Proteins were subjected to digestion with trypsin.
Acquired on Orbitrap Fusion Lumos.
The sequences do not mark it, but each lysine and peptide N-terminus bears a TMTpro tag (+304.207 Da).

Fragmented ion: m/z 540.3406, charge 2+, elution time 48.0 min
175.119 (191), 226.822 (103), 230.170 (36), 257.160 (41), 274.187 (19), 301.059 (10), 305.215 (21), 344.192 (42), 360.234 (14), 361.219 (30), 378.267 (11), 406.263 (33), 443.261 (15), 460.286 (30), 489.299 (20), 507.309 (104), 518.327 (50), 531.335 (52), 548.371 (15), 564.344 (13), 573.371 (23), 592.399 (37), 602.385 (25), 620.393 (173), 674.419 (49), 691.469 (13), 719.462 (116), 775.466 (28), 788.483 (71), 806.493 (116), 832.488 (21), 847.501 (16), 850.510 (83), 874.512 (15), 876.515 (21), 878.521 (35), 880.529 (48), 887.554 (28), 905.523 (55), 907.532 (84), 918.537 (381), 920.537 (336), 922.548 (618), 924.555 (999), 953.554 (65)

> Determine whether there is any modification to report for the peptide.
None to report.

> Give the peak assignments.
y1 +R 175.119, y2 +V 274.187, y3 +S 361.219, y4 +V 460.286, y5 +I 573.371, y6 +T 674.419, b1 +T 406.263, b2 +T 507.309, b3 +I 620.393, b4 +V 719.462, b5 +S 806.493, y2-17 257.160, y3-17 344.192, y4-17 443.261, b2-18 489.299, b3-18 602.385, b5-18 788.483, b6-18 887.554, a1 378.267, a3 592.399, a4 691.469, parent-18^2 531.335, whole tag 305.215

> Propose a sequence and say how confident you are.
TTIVSVR
Confidence: 0.99

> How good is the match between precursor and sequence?
Against the calculated m/z of 540.3408, the error is -0.4 ppm.

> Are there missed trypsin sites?
Missed cleavages: none.

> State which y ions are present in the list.
y1, y2, y3, y4, y5 and y6.